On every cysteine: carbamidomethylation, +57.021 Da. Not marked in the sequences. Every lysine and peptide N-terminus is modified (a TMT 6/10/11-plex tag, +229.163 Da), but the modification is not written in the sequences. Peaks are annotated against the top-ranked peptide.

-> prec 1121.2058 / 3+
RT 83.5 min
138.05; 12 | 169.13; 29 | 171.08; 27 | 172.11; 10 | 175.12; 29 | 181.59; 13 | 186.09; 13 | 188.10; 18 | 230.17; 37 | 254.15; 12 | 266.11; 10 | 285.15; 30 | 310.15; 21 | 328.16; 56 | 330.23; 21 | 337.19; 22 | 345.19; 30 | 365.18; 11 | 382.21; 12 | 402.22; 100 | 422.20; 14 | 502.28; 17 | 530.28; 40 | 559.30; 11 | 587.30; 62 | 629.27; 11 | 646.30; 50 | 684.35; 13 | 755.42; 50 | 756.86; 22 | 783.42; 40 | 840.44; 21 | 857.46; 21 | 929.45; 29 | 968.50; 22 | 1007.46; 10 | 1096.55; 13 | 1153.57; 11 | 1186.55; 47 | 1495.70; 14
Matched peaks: P[+15.9949]G internal 171.08, y1 175.12, QG internal 186.09, whole tag 230.17, GPV internal 254.15, VGQ internal 285.15, y3-NH3 328.16, y3 345.19, QGPV internal 382.21, b2 402.22, a3 502.28, b3 530.28, a4 559.30, b4 587.30, y6-NH3 629.27, y6 646.30, b5 684.35, a6 755.42, y15++ 756.86, b6 783.42, b7 840.44, y9 929.45, b8 968.50, b9 1096.55, b10 1153.57, y12 1186.55, y15-NH3 1495.70
Candidate sequences:
1) GDQGPVGQQGPVGQEGEP[+15.9949]GRP[+15.9949]GSP[+15.9949]GLP[+15.9949]GMP[+15.9949]GR: 35%
2) GDQGPVGQQGPVGQEGEP[+15.9949]GRP[+15.9949]GSP[+15.9949]GLPGM[+15.9949]P[+15.9949]GR: 5%
Neutral mass: 3360.596 Da

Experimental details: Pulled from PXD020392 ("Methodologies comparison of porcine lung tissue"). The sample under study is from Sus scrofa domesticus. Sample details: material: lung tissue; tmt mix: control and hydrogen sulfide inhalation lung samples; fraction: fraction 4. Proteins were proteolysed with trypsin. Fragmentation by HCD; spectra measured on Orbitrap Fusion Lumos.